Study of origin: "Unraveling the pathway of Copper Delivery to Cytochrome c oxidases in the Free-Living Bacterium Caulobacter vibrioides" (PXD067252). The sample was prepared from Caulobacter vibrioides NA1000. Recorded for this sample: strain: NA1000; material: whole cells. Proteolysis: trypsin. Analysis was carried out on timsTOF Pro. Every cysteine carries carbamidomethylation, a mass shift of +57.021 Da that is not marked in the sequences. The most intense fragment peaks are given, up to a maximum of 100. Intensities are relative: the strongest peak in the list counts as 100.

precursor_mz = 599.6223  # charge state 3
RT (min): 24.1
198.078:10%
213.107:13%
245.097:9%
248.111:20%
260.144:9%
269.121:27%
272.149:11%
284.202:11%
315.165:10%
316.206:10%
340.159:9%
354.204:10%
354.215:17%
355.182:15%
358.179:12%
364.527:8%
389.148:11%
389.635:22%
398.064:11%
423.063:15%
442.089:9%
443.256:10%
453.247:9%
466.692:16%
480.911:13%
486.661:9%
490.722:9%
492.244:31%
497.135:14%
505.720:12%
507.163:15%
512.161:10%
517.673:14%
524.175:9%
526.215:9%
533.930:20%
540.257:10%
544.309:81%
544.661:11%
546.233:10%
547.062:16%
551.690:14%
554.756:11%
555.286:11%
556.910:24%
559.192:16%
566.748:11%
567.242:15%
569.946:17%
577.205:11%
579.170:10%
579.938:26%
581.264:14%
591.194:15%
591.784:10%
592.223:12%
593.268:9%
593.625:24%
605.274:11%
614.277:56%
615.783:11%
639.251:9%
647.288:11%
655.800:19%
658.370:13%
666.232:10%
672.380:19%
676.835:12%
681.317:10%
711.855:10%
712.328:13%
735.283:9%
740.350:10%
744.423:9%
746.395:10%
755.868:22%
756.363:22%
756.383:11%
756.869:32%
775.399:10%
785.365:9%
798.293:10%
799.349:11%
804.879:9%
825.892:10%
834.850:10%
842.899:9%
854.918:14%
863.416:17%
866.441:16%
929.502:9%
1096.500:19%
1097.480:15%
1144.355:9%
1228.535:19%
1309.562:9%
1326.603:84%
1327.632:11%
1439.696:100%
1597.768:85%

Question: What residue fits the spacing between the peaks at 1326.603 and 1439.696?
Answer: A difference of 113.093 is observed; it matches leucine or isoleucine (L/I), residue mass 113.084.

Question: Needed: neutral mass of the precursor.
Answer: 1795.845 Da, i.e. (m/z − 1.00728) × 3.

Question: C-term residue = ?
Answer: The residue is lysine (K).

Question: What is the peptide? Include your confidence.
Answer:
  AGASAIVMDDGHQNPSVK, secure

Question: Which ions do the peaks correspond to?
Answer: 269.121 = b4-H2O+, 340.159 = b5-H2O+, 358.179 = b5+, 453.247 = b6-H2O+, 544.309 = y5+, 593.625 = parent-H2O+++, 605.274 = y11-H2O++, 614.277 = y11++, 672.380 = y6+, 755.868 = y14++, 756.363 = y14++ M+1, 756.869 = y14++ M+2, 825.892 = b17++, 854.918 = y17-NH3++, 863.416 = y17++, 866.441 = y8+, 1096.500 = y10+, 1309.562 = y12-NH3+, 1326.603 = y12+, 1439.696 = y13+, 1597.768 = y15+

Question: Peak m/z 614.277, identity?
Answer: The ion y11++ gives the peak at m/z 614.277; it corresponds to the last 11 residues (MDDGHQNPSVK), charge 2+.

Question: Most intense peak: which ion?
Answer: The ion y13+ gives the peak at m/z 1439.696; it corresponds to the last 13 residues (IVMDDGHQNPSVK), charge 1+.

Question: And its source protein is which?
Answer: Tetraacyldisaccharide 4'-kinase (lpxK, B8GYH3), residues 138 to 155.

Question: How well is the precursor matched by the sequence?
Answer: The m/z should be 599.6247 in theory, so the error is -4.0 ppm.